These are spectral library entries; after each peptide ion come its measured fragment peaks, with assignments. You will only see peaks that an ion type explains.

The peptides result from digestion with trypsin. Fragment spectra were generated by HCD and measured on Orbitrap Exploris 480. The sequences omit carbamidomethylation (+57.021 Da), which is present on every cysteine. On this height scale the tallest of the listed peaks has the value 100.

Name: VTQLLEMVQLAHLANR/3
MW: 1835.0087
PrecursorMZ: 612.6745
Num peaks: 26
173.1270 71 a2
175.1178 27 y1
183.1114 26 b2-H2O
201.1214 55 b2
214.1531 30 int(QL-CO)
230.1117 39 int(TQ)
242.1483 22 int(QL)
243.1326 30 int(LE)
311.1697 55 b3-H2O
329.1799 29 b3
360.1971 29 y3
442.2643 42 b4
473.2823 20 y4
511.2908 40 y9²⁺
576.8104 50 y10²⁺
610.3372 60 y5
632.3281 24 y11-H2O²⁺
641.3351 56 y11²⁺
681.3731 70 y6
697.8744 66 y12²⁺
754.4200 62 y13²⁺
794.4593 46 y7
809.9340 24 y14-NH3²⁺
922.5112 100 y8
1021.5804 32 y9
1281.6604 25 y11
Probability: 0.99

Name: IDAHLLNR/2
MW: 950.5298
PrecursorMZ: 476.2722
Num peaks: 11
175.1176 96 y1
201.1216 22 a2
229.1160 35 b2
326.6941 92 y5²⁺
362.2143 69 y6²⁺
402.2422 49 y3
419.7264 82 y7²⁺
467.2663 28 precursor-H2O²⁺
515.3256 100 y4
723.4172 39 y6
838.4371 42 y7
Probability: 0.99

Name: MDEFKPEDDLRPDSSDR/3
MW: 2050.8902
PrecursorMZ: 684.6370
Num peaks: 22
120.0797 3 Imm-F
175.1172 17 y1
219.0773 5 a2
247.0727 17 b2
276.1689 7 int(FK)
376.1141 28 b3
464.2068 11 y4
473.2379 59 y8²⁺
495.1879 6 a4
523.1838 8 b4
530.7521 10 y9²⁺
588.2616 4 y10²⁺
602.6097 5 y15³⁺
640.9481 6 y16³⁺
641.2878 9 y16³⁺ 13C
676.2842 10 y6
701.3109 100 y12²⁺
756.3526 4 y13-H2O²⁺
765.3545 20 y13²⁺
838.8939 12 y14²⁺
952.4199 6 y16-NH3²⁺
960.9344 8 y16²⁺
Probability: 0.99